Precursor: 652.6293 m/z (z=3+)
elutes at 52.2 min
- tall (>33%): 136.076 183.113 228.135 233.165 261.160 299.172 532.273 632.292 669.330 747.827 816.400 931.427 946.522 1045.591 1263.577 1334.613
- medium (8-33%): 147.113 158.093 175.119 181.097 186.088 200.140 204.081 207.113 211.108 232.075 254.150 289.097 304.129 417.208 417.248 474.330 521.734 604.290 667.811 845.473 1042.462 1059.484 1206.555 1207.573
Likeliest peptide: LNAYC[Carbamidomethyl]AGFQDFHDLER 99%
Modifications: carbamidomethylation on C5 | Error: +1.5 ppm | Explained intensity: 63% | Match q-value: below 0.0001 | Neutral mass: 1954.866 Da | Residues whose order the peaks leave open: L1-N2, L14-E15
Peak labels:
| m/z | ion |
|---|---|
| 175.119 | y_1 |
| 417.248 | y_3 |
| 532.273 | y_4 |
| 669.330 | y_5 |
| 816.400 | y_6 |
| 931.427 | y_7 |
| 1059.484 | y_8 |
| 1206.555 | y_9 |
| 1263.577 | y_10 |
| 632.292 | y_10^2+ |
| 1334.613 | y_11 |
| 667.811 | y_11^2+ |
| 747.827 | y_12^2+ |
| 228.135 | b_2 |
| 299.172 | b_3 |
| 158.093 | y_1-17 |
| 1042.462 | y_8-17 |
| 521.734 | y_8-17^2+ |
| 211.108 | b_2-17 |
| 200.140 | a_2 |
| 186.088 | NA internal |
| 204.081 | C[Carbamidomethyl]A-28 internal |
| 232.075 | C[Carbamidomethyl]A internal |
| 289.097 | C[Carbamidomethyl]AG internal |
| 136.076 | immonium Y |
Probable co-eluting peptide: LFVTNDAATILK [z=2] - y_1 147.113, b_2 261.160, y_4 474.330, y_8 845.473, y_9 946.522, y_10 1045.591

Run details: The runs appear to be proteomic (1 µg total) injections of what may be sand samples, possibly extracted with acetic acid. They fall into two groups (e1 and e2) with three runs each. Proteins were proteolysed with trypsin. Fragmentation was carried out by HCD.